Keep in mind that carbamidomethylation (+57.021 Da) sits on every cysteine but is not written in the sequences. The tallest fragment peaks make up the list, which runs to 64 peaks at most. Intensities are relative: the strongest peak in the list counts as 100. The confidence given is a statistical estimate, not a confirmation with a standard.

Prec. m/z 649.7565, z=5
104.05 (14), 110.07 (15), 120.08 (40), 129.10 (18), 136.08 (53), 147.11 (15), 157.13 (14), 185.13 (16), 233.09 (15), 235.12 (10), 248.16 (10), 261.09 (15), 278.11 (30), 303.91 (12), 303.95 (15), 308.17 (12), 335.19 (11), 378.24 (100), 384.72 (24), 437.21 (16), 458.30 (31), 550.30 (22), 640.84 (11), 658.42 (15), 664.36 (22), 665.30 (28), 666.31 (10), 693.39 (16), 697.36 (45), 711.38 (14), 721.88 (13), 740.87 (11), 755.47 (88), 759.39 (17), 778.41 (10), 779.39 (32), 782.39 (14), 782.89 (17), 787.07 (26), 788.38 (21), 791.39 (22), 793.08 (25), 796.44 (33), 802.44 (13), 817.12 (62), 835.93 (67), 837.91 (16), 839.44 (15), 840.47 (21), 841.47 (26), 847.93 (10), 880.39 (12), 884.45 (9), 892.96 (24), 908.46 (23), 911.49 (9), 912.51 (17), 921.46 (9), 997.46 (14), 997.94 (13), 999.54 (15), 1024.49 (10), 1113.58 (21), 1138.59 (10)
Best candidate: GIHELFVPENKVDQIRAEAETLPSLPITK (confidence 90%)
Intensity explained: 40%
Taxon: Mus musculus
Order taken from the database: G1-H3, P8-E20, P23-L25, P26-I27
What each peak is:
ion	m/z
imm(H)	110.07
imm(F)	120.08
y1-H2O	129.10
y1	147.11
y2	248.16
b3	308.17
y7++	378.24
b4	437.21
y4	458.30
b5	550.30
b6	697.36
y7	755.47
b20+++	759.39
b21+++	793.08
b7	796.44
y22+++	817.12
b20++	1138.59

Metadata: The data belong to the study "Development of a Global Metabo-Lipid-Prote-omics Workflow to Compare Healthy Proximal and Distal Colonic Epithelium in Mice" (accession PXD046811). Species of origin: Mus musculus. The peptides result from digestion with trypsin. Instrument used: Q Exactive HF-X. Fragmentation used: HCD.